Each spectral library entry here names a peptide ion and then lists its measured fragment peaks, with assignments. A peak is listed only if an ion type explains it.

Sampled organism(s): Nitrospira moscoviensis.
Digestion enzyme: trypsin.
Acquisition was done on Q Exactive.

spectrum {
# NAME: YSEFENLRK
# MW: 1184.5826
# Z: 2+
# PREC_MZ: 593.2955
Product m/z	Abund	assignment
84.045	66	imm. E-H2O
84.081	360	imm. K-NH3
86.097	606	imm. L/I
102.055	122	imm. E
112.087	72	imm. R-NH3
120.080	123	imm. F
129.102	787	y1-H2O
130.086	74	y1-NH3
136.075	999	imm. Y
147.112	113	y1
223.107	195	a2
233.091	134	b2-H2O
251.101	117	b2
459.242	78	y7-H2O²⁺
530.338	128	y4
659.386	144	y5
806.447	200	y6
935.480	140	y7
1022.520	157	y8
}
Certainty: 99%

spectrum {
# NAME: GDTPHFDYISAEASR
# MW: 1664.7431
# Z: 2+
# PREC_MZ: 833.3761
Product m/z	Abund	assignment
136.075	272	imm. Y
175.118	363	y1
333.188	236	y3
508.214	338	b5
620.295	330	y6
648.304	599	y11²⁺
696.826	334	y12²⁺
733.381	205	y7
896.445	606	y8
1158.536	999	y10
1295.601	321	y11
}
Certainty: 99%

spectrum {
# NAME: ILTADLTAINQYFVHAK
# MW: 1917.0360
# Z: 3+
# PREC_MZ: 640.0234
Product m/z	Abund	assignment
136.076	550	imm. Y
145.098	265	int(TA-CO)
147.113	237	y1
155.081	104	int(TA-H2O)
157.134	261	int(AI-CO)
173.092	271	int(TA)
185.129	159	int(AI)
187.144	103	int(LT-CO)
197.129	150	int(LT-H2O)
199.181	999	a2
201.123	195	y2-NH3
209.104	256	int(HA)
215.140	150	int(LT)
218.151	168	y2
227.176	290	b2
228.134	94	int(IN)
229.118	157	int(DL)
237.134	87	int(VH)
243.109	96	int(NQ)
288.120	536	int(TAD)
355.209	519	y3
401.203	203	int(LTAD)
406.174	62	int(NQY)
454.280	216	y4
496.279	60	b5-H2O
514.290	69	b5
547.271	61	int(YFVH)
601.348	248	y5
764.410	195	y6
781.447	94	b8-H2O
875.444	89	y7-NH3
892.470	96	y7
1006.513	324	y8
1119.599	166	y9
1190.635	136	y10
1291.686	142	y11
}
Certainty: 99%

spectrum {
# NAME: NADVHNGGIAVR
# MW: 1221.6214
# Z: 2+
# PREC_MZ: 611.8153
Product m/z	Abund	assignment
87.056	94	a1
88.039	64	imm. D
110.071	652	imm. H
158.091	371	a2
169.060	123	b2-NH3
175.118	394	y1
186.086	999	b2
237.133	129	int(VH)
252.108	149	int(HN)
274.186	49	y2
283.101	61	b3-H2O
284.086	114	b3-NH3
301.112	494	b3
345.222	101	y3
403.716	153	y8-NH3²⁺
412.228	584	y8²⁺
453.253	61	y9-NH3²⁺
461.761	137	y9²⁺
519.274	84	y10²⁺
537.237	84	b5
554.796	62	y11²⁺
572.349	482	y6
603.304	95	prec-NH3²⁺
669.360	103	y7-NH3
686.391	890	y7
806.425	78	y8-NH3
823.449	680	y8
1037.547	185	y10
}
Certainty: 99%